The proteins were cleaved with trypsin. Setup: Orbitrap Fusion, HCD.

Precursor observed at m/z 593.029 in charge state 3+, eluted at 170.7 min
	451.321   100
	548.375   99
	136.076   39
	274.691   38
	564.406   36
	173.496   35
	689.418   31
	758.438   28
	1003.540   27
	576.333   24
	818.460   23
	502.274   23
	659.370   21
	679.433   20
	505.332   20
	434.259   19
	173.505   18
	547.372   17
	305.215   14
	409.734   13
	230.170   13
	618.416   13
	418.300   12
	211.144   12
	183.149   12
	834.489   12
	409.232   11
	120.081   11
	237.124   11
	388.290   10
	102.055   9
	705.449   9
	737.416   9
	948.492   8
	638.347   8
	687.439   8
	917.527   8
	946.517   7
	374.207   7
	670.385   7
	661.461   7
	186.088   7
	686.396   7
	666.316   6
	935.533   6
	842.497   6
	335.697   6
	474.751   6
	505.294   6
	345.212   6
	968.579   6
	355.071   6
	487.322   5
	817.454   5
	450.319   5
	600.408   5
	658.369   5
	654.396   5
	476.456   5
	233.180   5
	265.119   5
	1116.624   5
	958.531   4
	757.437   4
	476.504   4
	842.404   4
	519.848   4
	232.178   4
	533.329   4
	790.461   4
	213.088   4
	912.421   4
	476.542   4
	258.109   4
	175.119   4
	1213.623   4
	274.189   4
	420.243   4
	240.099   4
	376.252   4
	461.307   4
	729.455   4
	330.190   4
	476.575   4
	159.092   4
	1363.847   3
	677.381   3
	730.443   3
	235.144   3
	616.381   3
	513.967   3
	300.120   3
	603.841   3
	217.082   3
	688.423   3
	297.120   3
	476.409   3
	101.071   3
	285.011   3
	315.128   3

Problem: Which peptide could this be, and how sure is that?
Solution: [TMTpro]-AEALEQGILPK[TMTpro]
ID confidence: firm, 99%
Competing matches: n/a

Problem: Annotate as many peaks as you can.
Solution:
  451.321 y1+
  548.375 y2+
  274.691 y2++
  689.418 b4+
  1003.540 b7+
  576.333 b3+
  818.460 b5+
  305.215 whole tag
  102.055 Imm-E
  946.517 b6+
  661.461 y3+
  505.294 b2+
  1116.624 b8+
  790.461 a5+
  376.252 b1+
  297.120 internal-EQG-H2O
  101.071 Imm-Q
  315.128 internal-EQG

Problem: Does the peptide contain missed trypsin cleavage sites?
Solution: The peptide contains none.

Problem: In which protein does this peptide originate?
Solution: Cyclin-dependent kinase 7 (Cdk7, Q03147), residues 332 to 342.

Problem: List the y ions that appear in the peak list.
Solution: y1, y2 and y3.